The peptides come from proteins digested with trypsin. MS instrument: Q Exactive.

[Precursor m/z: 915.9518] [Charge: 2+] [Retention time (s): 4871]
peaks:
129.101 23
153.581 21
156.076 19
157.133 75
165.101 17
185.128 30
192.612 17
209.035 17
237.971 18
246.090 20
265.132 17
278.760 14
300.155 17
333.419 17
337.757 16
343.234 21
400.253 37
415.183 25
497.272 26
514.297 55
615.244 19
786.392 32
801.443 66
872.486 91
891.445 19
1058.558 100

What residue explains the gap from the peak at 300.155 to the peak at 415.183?
The difference is 115.028, which corresponds to aspartate (D), residue mass 115.027.

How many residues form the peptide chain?
17 amino acid residues.

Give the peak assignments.
343.23: y3, 400.25: y4, 514.30: y5, 801.44: y8, 872.49: y9, 1058.56: y10, 185.13: b2, 300.16: b3, 415.18: b4, 129.10: y1-H2O, 497.27: y5-NH3, 157.13: a2, 246.09: internal-MN

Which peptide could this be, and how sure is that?
#1 AIDDMNLWATSVNGPVK (firm)

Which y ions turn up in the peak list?
y3, y4, y5, y8, y9 and y10.